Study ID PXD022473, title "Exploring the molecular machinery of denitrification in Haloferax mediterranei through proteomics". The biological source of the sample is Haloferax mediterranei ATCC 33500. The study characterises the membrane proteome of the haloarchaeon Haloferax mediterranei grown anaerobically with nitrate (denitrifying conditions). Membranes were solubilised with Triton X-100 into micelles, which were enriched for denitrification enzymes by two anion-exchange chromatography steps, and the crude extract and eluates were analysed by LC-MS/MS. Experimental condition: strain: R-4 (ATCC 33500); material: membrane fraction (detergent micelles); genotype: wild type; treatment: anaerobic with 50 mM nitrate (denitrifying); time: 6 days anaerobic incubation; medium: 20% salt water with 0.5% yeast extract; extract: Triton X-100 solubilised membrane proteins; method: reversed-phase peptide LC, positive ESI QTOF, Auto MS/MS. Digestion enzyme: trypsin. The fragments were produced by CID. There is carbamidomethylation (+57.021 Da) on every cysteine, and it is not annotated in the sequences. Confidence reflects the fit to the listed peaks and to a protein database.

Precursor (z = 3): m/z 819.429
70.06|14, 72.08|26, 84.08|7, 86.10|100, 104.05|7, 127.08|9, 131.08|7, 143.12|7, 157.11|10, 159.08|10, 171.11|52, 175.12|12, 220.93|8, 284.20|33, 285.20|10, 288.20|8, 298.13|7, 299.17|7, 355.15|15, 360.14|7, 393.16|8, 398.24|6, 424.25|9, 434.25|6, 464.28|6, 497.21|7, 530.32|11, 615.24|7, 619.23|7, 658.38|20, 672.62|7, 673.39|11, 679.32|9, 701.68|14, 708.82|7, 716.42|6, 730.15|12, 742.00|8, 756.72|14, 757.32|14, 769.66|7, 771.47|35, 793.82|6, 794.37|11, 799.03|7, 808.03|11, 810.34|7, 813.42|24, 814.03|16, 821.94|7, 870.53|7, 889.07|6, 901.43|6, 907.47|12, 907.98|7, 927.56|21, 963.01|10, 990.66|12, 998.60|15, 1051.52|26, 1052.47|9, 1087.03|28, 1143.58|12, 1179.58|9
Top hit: VAIACQGGGSHTAFTAGVLQELLR
Estimated probability: 99%
Chemical formula: C106H174N32O33S
Monoisotopic mass: 2455.2642 Da
Matched intensity: 58%
Bonds covered: 15 of 23
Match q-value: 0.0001
Measured neutral mass: 2455.265 Da
Order not fixed by the main ion series: V1-A2, C5-Q6, H11-F14, E21-L22
Assignments:
- V immonium, 72.08
- L/I immonium, 86.10
- a2, 143.12
- b2, 171.11
- y1, 175.12
- b3, 284.20
- y2, 288.20
- internal-ACQ, 360.14
- y8 2+, 464.28
- y4, 530.32
- y5, 658.38
- b14 2+, 679.32
- y6, 771.47
- parent-H2O 3+, 813.42
- y15 2+, 821.94
- y7, 870.53
- b10, 901.43
- y18 2+, 907.47
- y8, 927.56
- y19-NH3 2+, 963.01
- y9, 998.60
- y20 2+, 1051.52
- y21 2+, 1087.03
- y22 2+, 1143.58